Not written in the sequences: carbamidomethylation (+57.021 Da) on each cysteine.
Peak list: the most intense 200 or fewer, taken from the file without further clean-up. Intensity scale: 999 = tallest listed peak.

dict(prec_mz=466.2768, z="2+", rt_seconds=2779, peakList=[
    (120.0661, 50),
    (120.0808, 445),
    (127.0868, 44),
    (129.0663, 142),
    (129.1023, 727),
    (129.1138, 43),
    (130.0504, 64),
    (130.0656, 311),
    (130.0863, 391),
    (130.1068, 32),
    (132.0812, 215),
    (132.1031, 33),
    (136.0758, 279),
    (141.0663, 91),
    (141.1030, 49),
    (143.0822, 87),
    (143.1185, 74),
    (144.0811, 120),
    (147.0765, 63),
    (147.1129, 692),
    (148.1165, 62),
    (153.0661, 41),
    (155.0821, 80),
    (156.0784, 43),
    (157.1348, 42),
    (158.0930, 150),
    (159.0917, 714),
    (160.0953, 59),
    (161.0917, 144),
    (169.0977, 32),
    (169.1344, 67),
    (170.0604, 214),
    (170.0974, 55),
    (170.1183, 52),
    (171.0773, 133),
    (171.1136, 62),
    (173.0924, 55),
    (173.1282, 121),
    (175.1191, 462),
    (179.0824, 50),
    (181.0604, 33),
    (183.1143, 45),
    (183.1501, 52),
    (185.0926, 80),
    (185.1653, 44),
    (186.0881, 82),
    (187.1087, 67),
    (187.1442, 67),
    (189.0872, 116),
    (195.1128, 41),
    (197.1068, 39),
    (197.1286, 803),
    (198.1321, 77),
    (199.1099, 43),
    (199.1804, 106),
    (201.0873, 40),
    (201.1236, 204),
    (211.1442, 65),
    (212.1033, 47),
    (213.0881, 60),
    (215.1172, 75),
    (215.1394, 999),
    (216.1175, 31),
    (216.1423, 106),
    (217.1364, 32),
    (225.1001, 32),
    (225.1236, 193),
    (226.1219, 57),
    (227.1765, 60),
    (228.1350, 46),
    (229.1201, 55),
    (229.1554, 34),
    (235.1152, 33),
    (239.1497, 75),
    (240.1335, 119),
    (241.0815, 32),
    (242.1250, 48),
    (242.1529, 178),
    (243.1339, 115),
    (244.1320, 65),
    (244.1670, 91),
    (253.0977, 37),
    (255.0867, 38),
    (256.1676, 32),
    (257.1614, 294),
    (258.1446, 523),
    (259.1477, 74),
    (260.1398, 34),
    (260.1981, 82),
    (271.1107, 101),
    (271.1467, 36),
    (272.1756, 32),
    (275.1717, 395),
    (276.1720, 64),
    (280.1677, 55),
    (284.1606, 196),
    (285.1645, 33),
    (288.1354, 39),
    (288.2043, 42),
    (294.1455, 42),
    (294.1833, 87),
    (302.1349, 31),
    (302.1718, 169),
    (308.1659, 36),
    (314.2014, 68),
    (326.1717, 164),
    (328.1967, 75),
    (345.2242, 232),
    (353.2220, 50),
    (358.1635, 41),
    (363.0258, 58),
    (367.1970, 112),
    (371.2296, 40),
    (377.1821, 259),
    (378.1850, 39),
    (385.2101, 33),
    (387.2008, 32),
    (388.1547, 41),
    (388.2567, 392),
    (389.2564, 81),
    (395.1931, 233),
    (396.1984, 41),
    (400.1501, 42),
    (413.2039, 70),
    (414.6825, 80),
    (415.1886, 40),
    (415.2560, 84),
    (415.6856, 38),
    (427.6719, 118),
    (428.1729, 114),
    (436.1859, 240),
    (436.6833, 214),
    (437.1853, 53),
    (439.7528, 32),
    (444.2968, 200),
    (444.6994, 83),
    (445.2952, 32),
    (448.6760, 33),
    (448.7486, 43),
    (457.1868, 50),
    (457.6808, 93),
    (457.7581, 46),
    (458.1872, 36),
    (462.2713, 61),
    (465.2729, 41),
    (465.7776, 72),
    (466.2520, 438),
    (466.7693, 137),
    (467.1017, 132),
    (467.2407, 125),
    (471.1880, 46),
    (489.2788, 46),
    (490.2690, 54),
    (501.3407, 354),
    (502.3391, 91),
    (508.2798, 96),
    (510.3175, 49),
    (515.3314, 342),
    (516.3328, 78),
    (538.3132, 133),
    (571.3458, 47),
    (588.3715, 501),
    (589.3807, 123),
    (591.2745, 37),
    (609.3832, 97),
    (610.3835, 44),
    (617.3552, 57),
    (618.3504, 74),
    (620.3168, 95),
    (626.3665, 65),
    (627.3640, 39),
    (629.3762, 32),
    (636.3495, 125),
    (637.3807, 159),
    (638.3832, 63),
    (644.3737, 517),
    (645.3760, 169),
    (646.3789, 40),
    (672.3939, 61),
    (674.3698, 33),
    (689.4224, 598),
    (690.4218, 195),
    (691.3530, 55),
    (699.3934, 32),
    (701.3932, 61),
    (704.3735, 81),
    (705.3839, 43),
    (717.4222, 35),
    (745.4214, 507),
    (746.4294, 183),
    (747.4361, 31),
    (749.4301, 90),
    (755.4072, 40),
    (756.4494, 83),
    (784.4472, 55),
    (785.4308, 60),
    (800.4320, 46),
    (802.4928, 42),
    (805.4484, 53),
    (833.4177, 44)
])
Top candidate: ELTSLIQK [99%]
Modifications: none | Chemical formula: C41H74N10O14 | Calculated monoisotopic mass: 930.5386 Da | Precursor error: +0.5 ppm | Bond coverage: 6 of 7
Identified fragments:
- y1-H2O, 129.1023
- y1-NH3, 130.0863
- y1, 147.1129
- y1 13C, 148.1165
- a2, 215.1394
- a2 13C, 216.1423
- b2-H2O, 225.1236
- b2, 243.1339
- y2-H2O, 257.1614
- y2-NH3, 258.1446
- y2-NH3 13C, 259.1477
- y2, 275.1717
- y2 13C, 276.1720
- int(LTS-H2O), 284.1606
- int(LTS-H2O) 13C, 285.1645
- int(LTS), 302.1718
- b3-H2O, 326.1717
- y3-NH3, 371.2296
- y3, 388.2567
- y3 13C, 389.2564
- b4-H2O, 413.2039
- int(LTSL), 415.2560
- y4, 501.3407
- y4 13C, 502.3391
- y5-NH3, 571.3458
- y5, 588.3715
- y6-NH3, 672.3939
- y6, 689.4224
- y6 13C, 690.4218

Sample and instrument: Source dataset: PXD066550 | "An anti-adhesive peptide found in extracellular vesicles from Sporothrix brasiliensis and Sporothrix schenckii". Sample species: Sporothrix sp. The digesting enzyme was trypsin. Run on Orbitrap Exploris 480, fragmented with HCD.